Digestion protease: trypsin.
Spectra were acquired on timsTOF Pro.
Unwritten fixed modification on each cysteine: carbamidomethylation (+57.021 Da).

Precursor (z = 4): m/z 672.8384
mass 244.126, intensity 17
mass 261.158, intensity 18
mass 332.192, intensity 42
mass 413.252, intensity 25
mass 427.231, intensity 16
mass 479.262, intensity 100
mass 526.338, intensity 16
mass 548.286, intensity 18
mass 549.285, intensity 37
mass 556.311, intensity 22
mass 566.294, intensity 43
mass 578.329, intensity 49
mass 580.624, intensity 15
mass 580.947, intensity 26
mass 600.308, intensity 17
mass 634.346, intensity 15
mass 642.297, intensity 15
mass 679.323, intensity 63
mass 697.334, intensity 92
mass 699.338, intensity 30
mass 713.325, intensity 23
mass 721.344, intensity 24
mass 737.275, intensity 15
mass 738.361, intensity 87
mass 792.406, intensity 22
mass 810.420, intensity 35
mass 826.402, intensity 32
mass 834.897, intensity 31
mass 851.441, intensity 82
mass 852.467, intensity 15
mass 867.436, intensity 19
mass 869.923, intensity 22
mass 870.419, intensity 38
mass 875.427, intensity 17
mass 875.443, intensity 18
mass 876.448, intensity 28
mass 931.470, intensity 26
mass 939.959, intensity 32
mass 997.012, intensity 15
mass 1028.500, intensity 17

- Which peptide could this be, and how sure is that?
  HELVSMLEEDELKNAVLCVFANK [99%]

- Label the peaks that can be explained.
  244.126 is y2-NH3, 261.158 is y2, 332.192 is y3, 413.252 is int KNAV, 479.262 is b4, 548.286 is b5-H2O, 566.294 is b5, 578.329 is y5, 679.323 is b6-H2O, 697.334 is b6, 713.325 is b12²⁺, 721.344 is y6-NH3, 738.361 is y6, 792.406 is b7-H2O, 810.420 is b7, 851.441 is y7, 869.923 is b15²⁺, 870.419 is b15²⁺ isotope, 875.443 is y15²⁺, 931.470 is y16-NH3²⁺, 939.959 is y16²⁺